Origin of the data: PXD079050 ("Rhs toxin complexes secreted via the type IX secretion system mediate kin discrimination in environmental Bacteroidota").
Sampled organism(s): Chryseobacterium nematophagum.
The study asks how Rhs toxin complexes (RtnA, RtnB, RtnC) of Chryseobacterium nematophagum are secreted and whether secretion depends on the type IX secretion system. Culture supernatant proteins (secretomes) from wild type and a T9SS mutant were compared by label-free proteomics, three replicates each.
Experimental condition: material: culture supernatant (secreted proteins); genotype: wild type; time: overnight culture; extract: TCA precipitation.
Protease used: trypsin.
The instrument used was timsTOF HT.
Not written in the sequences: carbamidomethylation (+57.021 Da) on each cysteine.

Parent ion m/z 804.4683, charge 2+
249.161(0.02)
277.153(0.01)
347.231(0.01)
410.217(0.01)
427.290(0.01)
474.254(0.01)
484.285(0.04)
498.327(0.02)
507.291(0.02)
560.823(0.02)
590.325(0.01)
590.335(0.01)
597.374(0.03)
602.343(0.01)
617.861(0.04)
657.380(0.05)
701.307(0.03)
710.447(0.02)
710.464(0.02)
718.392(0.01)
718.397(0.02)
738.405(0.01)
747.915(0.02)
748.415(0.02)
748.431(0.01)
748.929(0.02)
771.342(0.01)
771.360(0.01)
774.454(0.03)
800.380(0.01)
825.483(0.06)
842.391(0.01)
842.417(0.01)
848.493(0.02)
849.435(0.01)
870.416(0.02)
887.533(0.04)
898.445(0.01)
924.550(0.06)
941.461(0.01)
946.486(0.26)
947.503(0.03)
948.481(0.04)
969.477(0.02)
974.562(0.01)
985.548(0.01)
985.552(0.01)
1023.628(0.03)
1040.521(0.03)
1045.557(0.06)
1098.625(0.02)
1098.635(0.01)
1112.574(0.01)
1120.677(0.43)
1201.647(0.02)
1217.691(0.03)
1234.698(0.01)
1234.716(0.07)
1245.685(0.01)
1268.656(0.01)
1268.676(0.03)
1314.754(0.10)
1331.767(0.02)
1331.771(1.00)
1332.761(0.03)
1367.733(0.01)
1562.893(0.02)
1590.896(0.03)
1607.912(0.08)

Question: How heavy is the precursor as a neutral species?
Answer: First m/z − 1.00728, then × 2: 1606.922 Da.

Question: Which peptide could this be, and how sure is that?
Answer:
1) LYPNPVVDILHISK (99%)

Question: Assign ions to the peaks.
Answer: y10 1120.677 | y12-NH3 1314.754 | p 1607.912 | y11 1234.716 | y8 924.550 | y7 825.483 | y12-H2O++ 657.380 | y4 484.285 | y11++ 617.861 | y5 597.374 | y11-NH3 1217.691 | y9 1023.628 | y6 710.464 | a2 249.161 | y13++ M+1 748.415 | y12 1331.767 | int(PNPVV) 507.291 | y13++ 747.915 | y3 347.231 | b2 277.153

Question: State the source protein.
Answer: T9SS C-terminal target domain-containing protein (D1632_17435, A0A3M7L7U5), residues 896 to 909; it is shared, with other genes numbering 1.

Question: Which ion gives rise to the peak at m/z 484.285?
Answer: m/z 484.285, ion y4, the last 4 residues (HISK), charge 1+.

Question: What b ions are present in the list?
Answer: b2.

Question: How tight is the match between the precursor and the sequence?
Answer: Calculated m/z 804.4614 implies an error of +8.6 ppm.